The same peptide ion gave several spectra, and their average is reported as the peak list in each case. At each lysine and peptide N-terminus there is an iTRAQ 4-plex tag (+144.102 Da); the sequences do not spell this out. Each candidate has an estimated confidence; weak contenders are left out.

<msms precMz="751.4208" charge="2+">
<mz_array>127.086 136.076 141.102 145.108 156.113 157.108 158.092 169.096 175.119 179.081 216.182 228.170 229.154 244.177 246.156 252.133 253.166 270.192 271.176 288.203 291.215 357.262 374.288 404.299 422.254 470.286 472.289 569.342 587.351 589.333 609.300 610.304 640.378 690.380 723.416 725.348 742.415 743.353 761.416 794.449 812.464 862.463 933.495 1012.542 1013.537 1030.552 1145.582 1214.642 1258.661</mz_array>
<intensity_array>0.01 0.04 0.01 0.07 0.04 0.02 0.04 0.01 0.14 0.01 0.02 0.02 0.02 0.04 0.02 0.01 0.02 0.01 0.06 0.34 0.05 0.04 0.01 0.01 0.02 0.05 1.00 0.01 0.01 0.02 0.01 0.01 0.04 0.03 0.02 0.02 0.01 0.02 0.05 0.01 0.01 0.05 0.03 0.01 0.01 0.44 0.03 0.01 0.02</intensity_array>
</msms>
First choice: VIDPATATSVDLR, probability 0.99
Modifications: only the fixed ones | Theoretical neutral mass: 1500.8270 Da | Matched intensity: 87%
Fragment matches: y1 at 175.119; y2 at 288.203; y5 at 589.333; y6 at 690.380; y7 at 761.416; y8 at 862.463; y9 at 933.495; y10 at 1030.552; y11 at 1145.582; y12 at 1258.661; b1 at 244.177; b2 at 357.262; b3 at 472.289; b4 at 569.342; b5 at 640.378; b7 at 812.464; b11 at 1214.642; y1-H2O at 157.108; y1-NH3 at 158.092; y2-H2O at 270.192; y2-NH3 at 271.176; y10-H2O at 1012.542; b6-H2O at 723.416; b7-H2O at 794.449; a1 at 216.182; precursor-H2O++ at 742.415; int(PA-CO) at 141.102; int(PA) at 169.096; intact tag at 145.108; y10-H2O isotope at 1013.537

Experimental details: In terms of species, the sample is from Plasmodium falciparum. How were the ions fragmented? By HCD.